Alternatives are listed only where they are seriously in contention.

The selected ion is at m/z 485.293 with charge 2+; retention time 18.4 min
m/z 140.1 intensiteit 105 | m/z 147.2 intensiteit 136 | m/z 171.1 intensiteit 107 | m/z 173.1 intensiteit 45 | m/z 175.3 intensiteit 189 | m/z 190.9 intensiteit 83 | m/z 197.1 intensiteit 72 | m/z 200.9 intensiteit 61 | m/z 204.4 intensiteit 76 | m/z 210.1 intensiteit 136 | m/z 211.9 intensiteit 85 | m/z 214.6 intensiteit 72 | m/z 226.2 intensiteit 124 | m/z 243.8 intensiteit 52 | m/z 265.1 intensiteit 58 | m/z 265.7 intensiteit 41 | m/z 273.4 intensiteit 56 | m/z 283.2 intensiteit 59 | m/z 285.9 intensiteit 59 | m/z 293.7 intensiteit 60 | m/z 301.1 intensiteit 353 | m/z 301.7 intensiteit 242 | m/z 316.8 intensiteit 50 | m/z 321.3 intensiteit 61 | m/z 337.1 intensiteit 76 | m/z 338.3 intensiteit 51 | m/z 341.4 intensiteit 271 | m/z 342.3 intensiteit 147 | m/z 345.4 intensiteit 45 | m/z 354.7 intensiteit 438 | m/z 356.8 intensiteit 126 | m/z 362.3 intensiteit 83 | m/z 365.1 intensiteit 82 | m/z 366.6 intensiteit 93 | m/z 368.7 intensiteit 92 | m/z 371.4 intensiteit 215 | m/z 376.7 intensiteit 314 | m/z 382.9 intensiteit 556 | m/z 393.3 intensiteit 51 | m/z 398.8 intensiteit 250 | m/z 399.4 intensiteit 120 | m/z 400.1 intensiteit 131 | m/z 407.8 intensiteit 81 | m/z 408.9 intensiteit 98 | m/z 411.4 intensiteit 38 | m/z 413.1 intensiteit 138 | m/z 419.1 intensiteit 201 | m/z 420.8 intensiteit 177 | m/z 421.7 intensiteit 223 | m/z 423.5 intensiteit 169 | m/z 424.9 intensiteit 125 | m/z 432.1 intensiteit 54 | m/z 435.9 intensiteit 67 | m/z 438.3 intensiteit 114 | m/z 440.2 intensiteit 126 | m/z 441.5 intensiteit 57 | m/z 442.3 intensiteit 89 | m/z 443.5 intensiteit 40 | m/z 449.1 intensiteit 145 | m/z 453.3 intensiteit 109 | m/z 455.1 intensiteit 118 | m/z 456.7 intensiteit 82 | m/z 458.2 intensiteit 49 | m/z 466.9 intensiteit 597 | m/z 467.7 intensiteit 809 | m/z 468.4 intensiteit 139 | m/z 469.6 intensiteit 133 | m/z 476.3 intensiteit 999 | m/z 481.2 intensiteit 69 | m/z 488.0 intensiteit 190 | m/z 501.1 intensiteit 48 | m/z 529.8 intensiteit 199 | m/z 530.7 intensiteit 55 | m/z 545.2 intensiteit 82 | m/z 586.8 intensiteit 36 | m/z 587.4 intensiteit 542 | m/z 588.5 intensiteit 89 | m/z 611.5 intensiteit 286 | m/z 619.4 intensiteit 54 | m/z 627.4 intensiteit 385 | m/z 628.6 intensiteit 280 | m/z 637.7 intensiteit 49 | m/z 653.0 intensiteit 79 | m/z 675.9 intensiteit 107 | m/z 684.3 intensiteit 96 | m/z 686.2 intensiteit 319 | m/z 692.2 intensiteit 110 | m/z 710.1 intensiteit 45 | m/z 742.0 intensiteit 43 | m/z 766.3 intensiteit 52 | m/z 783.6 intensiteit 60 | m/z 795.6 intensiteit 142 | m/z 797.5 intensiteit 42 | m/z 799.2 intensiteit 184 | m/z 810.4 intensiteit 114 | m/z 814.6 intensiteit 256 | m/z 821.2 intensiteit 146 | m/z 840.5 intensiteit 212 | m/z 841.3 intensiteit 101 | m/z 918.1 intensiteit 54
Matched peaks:
y8 686.2
y9 +L 799.2
y9²⁺ 400.1
b4 382.9
b5 +G 440.2
b9 766.3
precursor-H2O²⁺ 476.3
Peptide candidates:
- VALVGPTGAGK 0.50
- VAIVGPTGAGK 0.50

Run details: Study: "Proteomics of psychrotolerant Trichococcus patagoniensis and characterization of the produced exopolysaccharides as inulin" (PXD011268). Organism: Trichococcus patagoniensis. Recorded for this sample: strain: DSM 18806T; material: cells; treatment: growth at 30 °C; extract: French press lysate, in-gel tryptic digest; fraction: gel slice a. Enzyme used for proteolysis: trypsin. How were the spectra acquired? On LTQ Orbitrap, using CID. The fragment scans are low resolution (about ±0.5 m/z).